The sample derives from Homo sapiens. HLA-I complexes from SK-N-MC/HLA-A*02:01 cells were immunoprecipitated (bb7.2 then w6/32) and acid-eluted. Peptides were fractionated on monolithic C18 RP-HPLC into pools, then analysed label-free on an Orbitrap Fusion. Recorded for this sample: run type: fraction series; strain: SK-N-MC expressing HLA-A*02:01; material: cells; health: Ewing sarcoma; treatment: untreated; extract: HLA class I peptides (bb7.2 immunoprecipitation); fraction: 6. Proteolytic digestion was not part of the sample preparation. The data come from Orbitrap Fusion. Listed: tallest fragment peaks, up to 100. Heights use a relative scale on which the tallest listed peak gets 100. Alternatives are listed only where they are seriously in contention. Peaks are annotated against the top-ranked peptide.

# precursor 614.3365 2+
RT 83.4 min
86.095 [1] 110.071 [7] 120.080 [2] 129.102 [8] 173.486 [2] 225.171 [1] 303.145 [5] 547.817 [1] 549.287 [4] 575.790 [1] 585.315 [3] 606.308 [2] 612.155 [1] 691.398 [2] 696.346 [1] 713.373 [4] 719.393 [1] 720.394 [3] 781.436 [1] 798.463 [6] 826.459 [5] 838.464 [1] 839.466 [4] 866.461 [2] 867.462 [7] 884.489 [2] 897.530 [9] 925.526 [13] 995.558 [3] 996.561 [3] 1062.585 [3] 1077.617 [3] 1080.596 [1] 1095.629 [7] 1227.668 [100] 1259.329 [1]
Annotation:
303.145 → y2
585.315 → b4
713.373 → b5
826.459 → b6
925.526 → b7
1062.585 → b8
696.346 → b5-17
798.463 → a6
897.530 → a7
1227.668 → parent
86.095 → immonium L/I
110.071 → immonium H
120.080 → immonium F
Match: RLWEQLVHF
ID confidence: very strong
Modifications: none
Elemental formula: C59H86N16O13
Calculated mass: 1226.6560 Da
Share of listed intensity explained: 72%
Bond coverage: 5 of 8
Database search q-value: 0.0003
Protein's organism: Homo sapiens